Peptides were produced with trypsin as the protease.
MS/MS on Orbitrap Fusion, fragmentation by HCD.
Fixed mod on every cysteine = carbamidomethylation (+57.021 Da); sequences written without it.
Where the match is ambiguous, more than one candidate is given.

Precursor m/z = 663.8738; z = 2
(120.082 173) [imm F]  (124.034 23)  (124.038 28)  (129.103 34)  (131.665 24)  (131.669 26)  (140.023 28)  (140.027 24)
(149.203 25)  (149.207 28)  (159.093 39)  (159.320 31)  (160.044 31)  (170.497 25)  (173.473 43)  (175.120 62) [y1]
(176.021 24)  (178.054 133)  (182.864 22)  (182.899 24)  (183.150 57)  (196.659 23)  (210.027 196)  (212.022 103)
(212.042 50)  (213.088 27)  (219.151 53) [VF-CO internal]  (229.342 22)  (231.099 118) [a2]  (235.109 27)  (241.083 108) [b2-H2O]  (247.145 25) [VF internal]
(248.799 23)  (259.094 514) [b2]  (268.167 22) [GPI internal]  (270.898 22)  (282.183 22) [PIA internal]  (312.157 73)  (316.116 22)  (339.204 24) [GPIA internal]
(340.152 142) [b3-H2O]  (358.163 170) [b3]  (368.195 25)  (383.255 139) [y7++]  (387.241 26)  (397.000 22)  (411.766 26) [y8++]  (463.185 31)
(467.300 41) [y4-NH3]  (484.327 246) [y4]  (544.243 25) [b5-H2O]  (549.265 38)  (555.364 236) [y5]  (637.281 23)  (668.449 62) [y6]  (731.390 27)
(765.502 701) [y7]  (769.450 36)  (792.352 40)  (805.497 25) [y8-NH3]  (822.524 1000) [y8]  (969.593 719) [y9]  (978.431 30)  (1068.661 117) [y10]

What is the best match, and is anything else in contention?
#1 EEVFGPIAPVLR [very strong]
Probably mixed in: AKDVLELLQWNEGNSSGK (3+), giving 549.265: y6; 769.450: b7; 792.352: y8; 978.431: y9